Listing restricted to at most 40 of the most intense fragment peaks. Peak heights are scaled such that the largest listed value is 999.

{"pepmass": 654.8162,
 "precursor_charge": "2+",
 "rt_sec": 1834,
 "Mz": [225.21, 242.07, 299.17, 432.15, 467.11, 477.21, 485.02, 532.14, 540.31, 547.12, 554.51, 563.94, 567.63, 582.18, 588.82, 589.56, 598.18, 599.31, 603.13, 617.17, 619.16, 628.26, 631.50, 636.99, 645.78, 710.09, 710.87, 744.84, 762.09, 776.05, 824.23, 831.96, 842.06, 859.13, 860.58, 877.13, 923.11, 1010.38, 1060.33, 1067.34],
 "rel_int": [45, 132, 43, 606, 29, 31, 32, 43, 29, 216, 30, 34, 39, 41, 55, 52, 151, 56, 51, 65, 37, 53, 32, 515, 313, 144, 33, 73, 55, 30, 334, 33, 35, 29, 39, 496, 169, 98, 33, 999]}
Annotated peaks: [(242.07, "b2"), (299.17, "b3"), (432.15, "y4"), (467.11, "b5-H2O"), (485.02, "b5"), (547.12, "y5"), (582.18, "b6-NH3"), (598.18, "y11 2+"), (645.78, "parent-H2O 2+"), (710.09, "y6"), (762.09, "b7"), (824.23, "y7"), (859.13, "b8-H2O"), (877.13, "b8"), (923.11, "y8"), (1010.38, "y9"), (1067.34, "y10")]
ID: LQGSVNYDPMGK
Match confidence: 99%
Bond coverage: 8 of 11
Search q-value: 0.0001

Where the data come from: Proteolysis was carried out with trypsin. Fragmentation was carried out by CID, with Orbitrap Fusion Lumos as the instrument. Low-resolution MS/MS; allow 0.5 m/z on fragment masses.